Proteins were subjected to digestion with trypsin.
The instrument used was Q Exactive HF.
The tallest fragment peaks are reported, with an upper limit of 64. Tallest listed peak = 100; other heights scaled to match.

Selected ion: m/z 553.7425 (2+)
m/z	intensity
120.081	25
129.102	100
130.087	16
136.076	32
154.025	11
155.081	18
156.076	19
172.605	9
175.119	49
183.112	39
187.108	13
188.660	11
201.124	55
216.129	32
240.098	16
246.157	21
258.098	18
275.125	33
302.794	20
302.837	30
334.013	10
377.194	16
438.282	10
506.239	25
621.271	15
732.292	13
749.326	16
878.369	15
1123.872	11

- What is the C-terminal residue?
  Residue: arginine (R).

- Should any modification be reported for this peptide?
  No reportable modification.

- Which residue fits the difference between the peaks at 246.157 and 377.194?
  Gap: 131.037 | Match: methionine (M) | Residue mass: 131.040

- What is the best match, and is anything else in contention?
  EVEQDEMAR
Certainty: 99%

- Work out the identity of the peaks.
  201.124 = a2+, 175.119 = y1+, 506.239 = y4+, 246.157 = y2+, 749.326 = y6+, 377.194 = y3+, 621.271 = y5+, 878.369 = y7+, 732.292 = y6-NH3+

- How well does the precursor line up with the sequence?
  -0.5 ppm, based on a calculated m/z of 553.7428.

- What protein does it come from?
  VWFA domain-containing protein (IFM46972_05207, A0A8H3NPG1, Aspergillus udagawae), residues 511 to 519 (other genes whose proteins hold it: 7).